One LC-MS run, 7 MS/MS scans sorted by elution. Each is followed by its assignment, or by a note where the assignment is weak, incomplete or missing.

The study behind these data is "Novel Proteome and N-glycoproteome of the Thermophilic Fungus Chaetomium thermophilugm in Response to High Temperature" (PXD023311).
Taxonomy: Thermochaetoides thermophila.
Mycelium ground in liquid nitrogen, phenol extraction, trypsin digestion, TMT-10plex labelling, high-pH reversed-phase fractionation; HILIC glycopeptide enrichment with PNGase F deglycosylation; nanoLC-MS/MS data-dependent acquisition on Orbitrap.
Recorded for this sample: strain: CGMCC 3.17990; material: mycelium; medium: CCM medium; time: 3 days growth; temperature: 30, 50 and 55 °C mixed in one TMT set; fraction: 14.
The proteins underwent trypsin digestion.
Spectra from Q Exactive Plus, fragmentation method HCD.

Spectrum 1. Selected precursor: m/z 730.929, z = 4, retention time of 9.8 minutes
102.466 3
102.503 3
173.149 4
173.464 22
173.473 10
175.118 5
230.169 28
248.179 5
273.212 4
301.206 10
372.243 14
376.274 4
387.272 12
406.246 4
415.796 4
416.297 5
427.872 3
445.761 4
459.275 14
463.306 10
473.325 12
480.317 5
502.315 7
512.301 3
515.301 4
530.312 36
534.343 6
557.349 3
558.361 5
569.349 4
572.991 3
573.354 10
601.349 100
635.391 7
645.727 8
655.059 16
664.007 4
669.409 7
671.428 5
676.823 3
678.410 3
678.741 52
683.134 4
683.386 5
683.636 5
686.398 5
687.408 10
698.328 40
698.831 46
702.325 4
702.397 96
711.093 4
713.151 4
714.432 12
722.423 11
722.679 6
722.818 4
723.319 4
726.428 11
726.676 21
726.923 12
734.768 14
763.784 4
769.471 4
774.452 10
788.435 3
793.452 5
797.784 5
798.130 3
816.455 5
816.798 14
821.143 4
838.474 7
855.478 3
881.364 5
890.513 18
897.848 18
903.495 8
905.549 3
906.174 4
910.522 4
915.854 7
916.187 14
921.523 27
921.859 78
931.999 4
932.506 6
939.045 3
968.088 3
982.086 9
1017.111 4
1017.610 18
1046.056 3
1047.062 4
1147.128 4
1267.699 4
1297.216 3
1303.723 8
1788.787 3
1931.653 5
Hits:
* (tmt)-K(tmt)K(tmt)E(cam)GSASDEEGVEK(tmt)PK(tmt)	very low
* (tmt)-K(tmt)K(tmt)EGSASD(cam)EEGVEK(tmt)PK(tmt)	very low
Observed mass: 2919.687 Da
Assigned peaks (first sequence):
376.274: y1 +K(tmt)
473.325: y2 +P
415.796: y3 2+ +K(tmt)
480.317: y4 2+ +E
558.361: y6 2+ +GV
687.408: y8 2+ +EE
788.435: y10 2+ +SD
774.452: b8 2+
903.495: b10 2+ +EE
931.999: b11 2+ +G
1046.056: b13 2+ +VE
816.798: b14 3+ +K(tmt)
678.410: y8-H2O 2+
726.428: precursor-H2O 4+
726.676: precursor-NH3 4+
230.169: intact tag
726.923: precursor-NH3 4+ isotope
932.506: b11 2+ isotope

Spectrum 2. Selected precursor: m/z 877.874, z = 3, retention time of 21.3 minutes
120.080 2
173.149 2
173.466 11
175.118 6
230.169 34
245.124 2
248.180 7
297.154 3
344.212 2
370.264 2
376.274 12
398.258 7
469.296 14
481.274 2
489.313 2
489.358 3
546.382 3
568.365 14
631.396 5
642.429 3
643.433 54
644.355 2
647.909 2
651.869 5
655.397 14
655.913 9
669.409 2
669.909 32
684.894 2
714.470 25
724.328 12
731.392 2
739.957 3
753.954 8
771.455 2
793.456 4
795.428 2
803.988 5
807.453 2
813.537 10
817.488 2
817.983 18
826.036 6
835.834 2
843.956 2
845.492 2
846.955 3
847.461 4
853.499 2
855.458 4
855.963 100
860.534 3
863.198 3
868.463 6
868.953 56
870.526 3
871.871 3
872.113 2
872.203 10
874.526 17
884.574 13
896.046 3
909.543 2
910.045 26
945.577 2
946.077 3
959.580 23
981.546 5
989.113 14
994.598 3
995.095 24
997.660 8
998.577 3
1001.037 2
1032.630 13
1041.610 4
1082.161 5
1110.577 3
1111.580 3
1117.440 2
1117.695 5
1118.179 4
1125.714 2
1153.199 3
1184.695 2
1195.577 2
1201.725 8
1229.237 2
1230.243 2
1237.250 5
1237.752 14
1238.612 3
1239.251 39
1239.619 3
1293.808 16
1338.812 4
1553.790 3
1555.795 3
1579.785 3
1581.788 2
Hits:
* (tmt)-PAAVSPTQK(tmt)PAQLAVAPGLK(tmt)	high
Modifications: a TMT 6/10/11-plex tag on the N-terminus, a TMT 6/10/11-plex tag on K9 and a TMT 6/10/11-plex tag on K20
Backbone bonds with an ion: 17 of 19
Protein: Thiamine thiazole synthase (CTHT_0017160, G0S2G6)
Observed mass: 2630.600 Da
Specificity: one end was not made by the enzyme
Assigned peaks:
376.274: y1 +K(tmt)
489.358: y2 +L
546.382: y3 +G
643.433: y4 +P
714.470: y5 +A
813.537: y6 +V
884.574: y7 +A
997.660: y8 +L
1125.714: y9 +Q
1293.808: y11 +PA
826.036: y12 2+ +K(tmt)
989.113: y15 2+ +PTQ
1032.630: y16 2+ +S
1082.161: y17 2+ +V
1153.199: y19 2+ +AA
398.258: b2 +(tmt)-PA
469.296: b3 +A
568.365: b4 +V
655.397: b5 +S
853.499: b7 +PT
981.546: b8 +Q
1338.812: b9 +K(tmt)
669.909: b9 2+
753.954: b11 2+ +PA
817.983: b12 2+ +Q
874.526: b13 2+ +L
910.045: b14 2+ +A
959.580: b15 2+ +V
995.095: b16 2+ +A
370.264: a2
871.871: precursor-H2O 3+
872.203: precursor-NH3 3+
297.154: internal PAQ
481.274: internal PAQLA
230.169: intact tag

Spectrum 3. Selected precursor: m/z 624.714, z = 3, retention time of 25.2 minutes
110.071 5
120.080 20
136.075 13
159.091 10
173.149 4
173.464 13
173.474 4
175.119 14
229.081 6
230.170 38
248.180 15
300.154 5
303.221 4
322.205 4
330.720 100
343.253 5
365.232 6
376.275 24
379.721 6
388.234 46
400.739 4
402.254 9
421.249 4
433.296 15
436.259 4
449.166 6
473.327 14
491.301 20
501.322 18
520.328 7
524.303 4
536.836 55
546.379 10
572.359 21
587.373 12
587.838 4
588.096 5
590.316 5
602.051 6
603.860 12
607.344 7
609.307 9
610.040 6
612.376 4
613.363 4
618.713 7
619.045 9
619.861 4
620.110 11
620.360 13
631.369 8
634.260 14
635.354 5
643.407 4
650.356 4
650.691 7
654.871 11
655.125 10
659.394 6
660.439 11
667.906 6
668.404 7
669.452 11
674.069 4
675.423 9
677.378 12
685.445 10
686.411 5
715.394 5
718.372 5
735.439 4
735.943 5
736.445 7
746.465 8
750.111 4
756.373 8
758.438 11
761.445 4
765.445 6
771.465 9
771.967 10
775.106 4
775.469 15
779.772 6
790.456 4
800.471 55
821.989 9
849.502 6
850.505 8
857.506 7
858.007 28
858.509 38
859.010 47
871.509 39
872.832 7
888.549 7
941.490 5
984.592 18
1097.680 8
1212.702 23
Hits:
* (tmt)-TAVALDAILN(deam)QK(tmt)R	high
Modifications: a TMT 6/10/11-plex tag on the N-terminus, deamidation on N10 and a TMT 6/10/11-plex tag on K12
Backbone bonds with an ion: 11 of 12
Protein: ATP synthase subunit alpha (CTHT_0073120, G0SHR7)
Observed mass: 1871.120 Da
Assigned peaks:
175.119: y1 +R
660.439: y3 +QK(tmt)
330.720: y3 2+
775.469: y4 +N(deam)
388.234: y4 2+
888.549: y5 +L
536.836: y7 2+ +AI
686.411: y10 2+ +ALD
735.943: y11 2+ +V
771.465: y12 2+ +A
402.254: b2 +(tmt)-TA
501.322: b3 +V
572.359: b4 +A
685.445: b5 +L
800.471: b6 +D
871.509: b7 +A
984.592: b8 +I
1097.680: b9 +L
1212.702: b10 +N(deam)
643.407: y3-NH3
322.205: y3-NH3 2+
758.438: y4-NH3
379.721: y4-NH3 2+
436.259: y5-NH3 2+
303.221: a1
473.327: a3
618.713: precursor-H2O 3+
619.045: precursor-NH3 3+
300.154: internal ALD
230.170: intact tag
736.445: y11 2+ isotope
771.967: y12 2+ isotope

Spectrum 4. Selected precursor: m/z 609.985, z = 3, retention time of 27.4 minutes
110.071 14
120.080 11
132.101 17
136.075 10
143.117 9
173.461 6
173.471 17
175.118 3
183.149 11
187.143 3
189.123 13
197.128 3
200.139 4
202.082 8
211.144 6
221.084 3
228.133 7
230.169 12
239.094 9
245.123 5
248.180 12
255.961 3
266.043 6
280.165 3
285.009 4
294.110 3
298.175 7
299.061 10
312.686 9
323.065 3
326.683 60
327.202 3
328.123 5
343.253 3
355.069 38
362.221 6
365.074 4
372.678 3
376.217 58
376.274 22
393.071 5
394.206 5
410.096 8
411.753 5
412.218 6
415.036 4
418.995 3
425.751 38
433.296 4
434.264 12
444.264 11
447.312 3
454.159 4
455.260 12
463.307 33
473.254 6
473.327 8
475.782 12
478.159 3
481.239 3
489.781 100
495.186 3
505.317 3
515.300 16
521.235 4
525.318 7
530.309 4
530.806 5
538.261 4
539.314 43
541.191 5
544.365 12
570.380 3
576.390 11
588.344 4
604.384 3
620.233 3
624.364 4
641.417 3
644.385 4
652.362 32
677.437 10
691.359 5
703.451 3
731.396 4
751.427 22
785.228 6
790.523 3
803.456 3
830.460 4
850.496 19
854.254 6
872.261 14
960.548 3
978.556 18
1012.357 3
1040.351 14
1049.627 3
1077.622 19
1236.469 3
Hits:
* (tmt)-VDAHVVQVPLSNC(triox)GL	fairly high
Modifications: a TMT 6/10/11-plex tag on the N-terminus and trioxidation on C13
Backbone bonds with an ion: 11 of 14
Protein: Uncharacterized protein (CTHT_0068470, G0SH28)
Observed mass: 1826.933 Da
Assigned peaks:
132.101: y1 +L
189.123: y2 +G
454.159: y4 +NC(triox)
541.191: y5 +S
444.264: b2 +(tmt)-VD
515.300: b3 +A
652.362: b4 +H
326.683: b4 2+
751.427: b5 +V
376.217: b5 2+
850.496: b6 +V
425.751: b6 2+
978.556: b7 +Q
489.781: b7 2+
1077.622: b8 +V
539.314: b8 2+
644.385: b10 2+ +PL
960.548: b7-H2O
530.309: b8-H2O 2+
530.806: b8-NH3 2+
624.364: a4
1049.627: a8
183.149: internal PL-CO
197.128: internal VP
200.139: internal VQ-CO
202.082: internal SN
211.144: internal PL
228.133: internal VQ
266.043: internal NC(triox)
280.165: internal PLS-H2O
298.175: internal PLS
323.065: internal NC(triox)G
327.202: internal VVQ
410.096: internal SNC(triox)G
412.218: internal PLSN
620.233: internal PLSNC(triox)G
110.071: immonium H
230.169: intact tag

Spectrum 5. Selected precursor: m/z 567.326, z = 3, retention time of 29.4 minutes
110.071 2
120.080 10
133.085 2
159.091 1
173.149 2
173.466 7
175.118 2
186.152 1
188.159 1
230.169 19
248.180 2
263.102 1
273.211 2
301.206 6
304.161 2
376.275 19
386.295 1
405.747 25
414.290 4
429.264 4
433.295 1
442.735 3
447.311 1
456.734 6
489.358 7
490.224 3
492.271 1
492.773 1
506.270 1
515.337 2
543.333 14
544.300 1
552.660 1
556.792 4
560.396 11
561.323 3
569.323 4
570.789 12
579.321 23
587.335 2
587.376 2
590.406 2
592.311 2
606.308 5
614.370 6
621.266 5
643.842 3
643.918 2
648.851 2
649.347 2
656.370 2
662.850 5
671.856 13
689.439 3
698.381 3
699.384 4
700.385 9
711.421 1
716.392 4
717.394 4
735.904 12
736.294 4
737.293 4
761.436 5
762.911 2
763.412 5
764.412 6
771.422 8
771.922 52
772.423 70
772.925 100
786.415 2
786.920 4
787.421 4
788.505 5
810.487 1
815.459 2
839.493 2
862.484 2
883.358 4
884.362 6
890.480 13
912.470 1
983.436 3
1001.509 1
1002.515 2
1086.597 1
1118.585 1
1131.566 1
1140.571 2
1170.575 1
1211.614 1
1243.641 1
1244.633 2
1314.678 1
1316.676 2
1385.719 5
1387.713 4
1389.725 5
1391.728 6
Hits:
* (tmt)-AIEAFEVEAIK(tmt) with a sodium ion in place of a proton (+21.982 Da) (unlocalised)	fairly high
Protein: ATP synthase subunit d, mitochondrial (CTHT_0014470, G0S1Q8)
Observed mass: 1698.956 Da
Assigned peaks:
376.275: y1 +K(tmt)
489.358: y2 +I
560.396: y3 +A
689.439: y4 +E
788.505: y5 +V
1086.597: y7 +FE(na)
579.321: y8 2+ +A
643.842: y9 2+ +E
700.385: y10 2+ +I
301.206: b1 +(tmt)-A
414.290: b2 +I
543.333: b3 +E
614.370: b4 +A
761.436: b5 +F
912.470: b6 +E(na)
1140.571: b8 +VE
1211.614: b9 +A
273.211: a1
386.295: a2
515.337: a3
561.323: precursor-H2O 3+
120.080: immonium F
230.169: intact tag

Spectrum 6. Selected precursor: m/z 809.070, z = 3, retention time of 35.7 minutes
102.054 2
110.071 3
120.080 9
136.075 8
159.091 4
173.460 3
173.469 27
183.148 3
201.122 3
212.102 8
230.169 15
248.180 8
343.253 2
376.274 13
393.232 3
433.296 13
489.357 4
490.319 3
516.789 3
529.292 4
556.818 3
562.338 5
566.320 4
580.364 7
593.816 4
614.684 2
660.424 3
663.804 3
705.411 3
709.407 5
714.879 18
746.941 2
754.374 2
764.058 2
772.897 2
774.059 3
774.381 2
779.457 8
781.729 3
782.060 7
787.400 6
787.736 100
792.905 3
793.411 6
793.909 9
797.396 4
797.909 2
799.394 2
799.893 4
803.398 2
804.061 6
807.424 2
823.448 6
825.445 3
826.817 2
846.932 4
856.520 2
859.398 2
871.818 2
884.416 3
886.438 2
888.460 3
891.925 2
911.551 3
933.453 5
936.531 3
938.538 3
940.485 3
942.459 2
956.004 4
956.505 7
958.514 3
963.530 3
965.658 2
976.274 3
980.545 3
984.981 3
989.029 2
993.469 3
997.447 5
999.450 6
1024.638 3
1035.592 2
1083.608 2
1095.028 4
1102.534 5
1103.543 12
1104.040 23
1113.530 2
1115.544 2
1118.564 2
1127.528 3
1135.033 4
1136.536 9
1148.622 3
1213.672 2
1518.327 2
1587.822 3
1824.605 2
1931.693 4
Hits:
* (tmt)-YNM(ox)VEDIEEVLNEFGK(tmt), carrying a sodium ion in place of a proton (+21.982 Da) at an undetermined site	fairly high
Protein: Ornithine aminotransferase (CTHT_0070940, G0SFI4)
Observed mass: 2424.188 Da
Assigned peaks:
376.274: y1 +K(tmt)
433.296: y2 +G
580.364: y3 +F
709.407: y4 +E
823.448: y5 +N
936.531: y6 +L
1035.592: y7 +V
593.816: y8 2+ +E(na)
714.879: y10 2+ +IE
393.232: b1 +(tmt)-Y
997.447: b6
933.453: b6-CH4SO
787.736: precursor-CH4SO 3+
803.398: precursor-NH3 3+
102.054: immonium E
120.080: immonium F
136.075: immonium Y
230.169: intact tag

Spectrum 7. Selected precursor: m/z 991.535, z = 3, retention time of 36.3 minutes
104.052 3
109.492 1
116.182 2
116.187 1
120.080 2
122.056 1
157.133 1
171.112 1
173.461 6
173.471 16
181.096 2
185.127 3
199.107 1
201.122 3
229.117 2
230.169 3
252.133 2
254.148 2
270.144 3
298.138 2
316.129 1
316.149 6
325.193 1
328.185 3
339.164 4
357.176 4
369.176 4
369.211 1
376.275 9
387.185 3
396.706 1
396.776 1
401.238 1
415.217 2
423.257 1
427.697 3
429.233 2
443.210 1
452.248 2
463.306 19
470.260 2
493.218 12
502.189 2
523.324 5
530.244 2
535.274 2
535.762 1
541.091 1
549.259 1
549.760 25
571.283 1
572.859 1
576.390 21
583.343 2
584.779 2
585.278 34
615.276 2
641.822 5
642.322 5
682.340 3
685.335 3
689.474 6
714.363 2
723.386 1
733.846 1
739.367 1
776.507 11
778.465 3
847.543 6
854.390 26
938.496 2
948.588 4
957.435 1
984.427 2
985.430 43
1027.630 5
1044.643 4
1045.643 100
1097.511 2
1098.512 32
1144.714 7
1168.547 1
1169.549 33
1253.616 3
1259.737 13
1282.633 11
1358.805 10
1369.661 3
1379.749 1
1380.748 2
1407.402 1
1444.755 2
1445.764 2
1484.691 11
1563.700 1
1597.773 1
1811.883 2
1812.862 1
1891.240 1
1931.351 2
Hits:
* (tmt)-MSSFGDMIALSDIVDVP(ox)TASIISK(tmt) isolated at M+1	fairly high
Modifications: a TMT 6/10/11-plex tag on the N-terminus, oxidation on P17 and a TMT 6/10/11-plex tag on K24
Backbone bonds with an ion: 19 of 23
Protein: Putative bifunctional purine biosynthesis protein (CTHT_0057880, G0SCN7)
Observed mass: 2971.583 Da (M+1 peak)
Assigned peaks:
376.275: y1 +K(tmt)
463.306: y2 +S
576.390: y3 +I
689.474: y4 +I
776.507: y5 +S
847.543: y6 +A
948.588: y7 +T
535.274: b3 +(tmt)-MSS
682.340: b4 +F
739.367: b5 +G
854.390: b6 +D
985.430: b7 +M
1098.512: b8 +I
1169.549: b9 +A
1282.633: b10 +L
1369.661: b11 +S
1484.691: b12 +D
1597.773: b13 +I
1811.883: b15 +VD
957.435: a7
298.138: internal LSD-H2O
316.149: internal LSD
328.185: internal DIV
387.185: internal ALSD
401.238: internal SIIS
415.217: internal SDIV
429.233: internal LSDI
443.210: internal DIVD
104.052: immonium M
120.080: immonium F
230.169: intact tag